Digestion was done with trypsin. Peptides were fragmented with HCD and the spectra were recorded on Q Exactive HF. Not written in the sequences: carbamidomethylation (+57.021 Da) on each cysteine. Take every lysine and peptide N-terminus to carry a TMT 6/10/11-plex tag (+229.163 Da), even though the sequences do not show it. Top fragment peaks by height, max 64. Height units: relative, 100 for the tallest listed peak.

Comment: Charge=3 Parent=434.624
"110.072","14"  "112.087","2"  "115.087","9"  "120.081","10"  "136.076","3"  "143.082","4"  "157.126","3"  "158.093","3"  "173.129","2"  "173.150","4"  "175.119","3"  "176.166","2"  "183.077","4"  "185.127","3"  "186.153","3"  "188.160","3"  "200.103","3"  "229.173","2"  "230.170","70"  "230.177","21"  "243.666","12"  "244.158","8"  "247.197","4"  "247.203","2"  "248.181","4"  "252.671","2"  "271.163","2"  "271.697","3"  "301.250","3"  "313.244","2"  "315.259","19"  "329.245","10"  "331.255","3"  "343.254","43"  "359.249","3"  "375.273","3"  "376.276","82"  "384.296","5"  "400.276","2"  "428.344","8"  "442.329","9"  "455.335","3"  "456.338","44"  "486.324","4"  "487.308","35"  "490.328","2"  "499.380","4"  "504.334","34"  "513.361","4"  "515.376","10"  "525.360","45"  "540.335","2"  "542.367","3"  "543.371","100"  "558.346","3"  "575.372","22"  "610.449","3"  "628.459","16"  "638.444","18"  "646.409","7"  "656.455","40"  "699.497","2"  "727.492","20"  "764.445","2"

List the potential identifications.
1) LISLAAQK (confidence 99%)

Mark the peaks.
ion	m/z
y1+	376.28
y2+	504.33
y2++	252.67
y3+	575.37
y4+	646.41
b1+	343.25
b2+	456.34
b3+	543.37
b4+	656.46
b5+	727.49
y1-NH3+	359.25
y2-H2O+	486.32
y2-NH3+	487.31
y2-NH3++	244.16
y3-NH3+	558.35
b3-H2O+	525.36
b4-H2O+	638.44
a1+	315.26
a2+	428.34
a3+	515.38
a4+	628.46
a5+	699.50
int(AA-CO)	115.09
int(AA)	143.08
int(LA)	185.13
int(AQ)	200.10
intact tag	230.17

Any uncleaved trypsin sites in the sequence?
Missed cleavages: none.

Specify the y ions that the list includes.
y1, y2, y3 and y4.

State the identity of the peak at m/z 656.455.
It is b4+ at m/z 656.455: the first 4 residues (LISL), charge 1+.